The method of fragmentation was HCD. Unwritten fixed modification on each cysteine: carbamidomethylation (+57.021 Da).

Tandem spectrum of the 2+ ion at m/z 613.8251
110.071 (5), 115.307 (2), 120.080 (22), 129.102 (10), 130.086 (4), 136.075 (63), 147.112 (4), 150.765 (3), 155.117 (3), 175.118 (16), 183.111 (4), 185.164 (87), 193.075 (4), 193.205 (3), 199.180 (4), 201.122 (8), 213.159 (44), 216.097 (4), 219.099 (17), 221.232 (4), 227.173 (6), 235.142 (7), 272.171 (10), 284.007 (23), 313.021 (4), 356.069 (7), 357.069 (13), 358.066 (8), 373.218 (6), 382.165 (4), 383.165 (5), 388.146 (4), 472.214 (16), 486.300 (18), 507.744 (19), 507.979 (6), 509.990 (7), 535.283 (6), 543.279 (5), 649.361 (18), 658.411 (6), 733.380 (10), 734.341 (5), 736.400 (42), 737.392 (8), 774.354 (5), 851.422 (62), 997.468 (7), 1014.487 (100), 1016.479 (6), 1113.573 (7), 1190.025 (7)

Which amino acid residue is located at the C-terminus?
It is arginine (R).

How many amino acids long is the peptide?
Number of residues: 10.

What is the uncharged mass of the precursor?
First m/z − 1.00728, then × 2: 1225.636 Da.

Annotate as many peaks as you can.
175.12 = y1 +R, 272.17 = y2 +P, 373.22 = y3 +T, 486.30 = y4 +L, 649.36 = y5 +Y, 736.40 = y6 +S, 851.42 = y7 +D, 1014.49 = y8 +Y, 507.74 = y8²⁺, 213.16 = b2 +LV, 997.47 = y8-NH3, 185.16 = a2, 136.08 = immonium Y

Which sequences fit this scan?
- LVYDSYLTPR (99%)

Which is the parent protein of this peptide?
Transmembrane protease serine 13 (TMPRSS13, Q9BYE2), residues 484 to 493.

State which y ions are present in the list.
y1, y2, y3, y4, y5, y6, y7 and y8.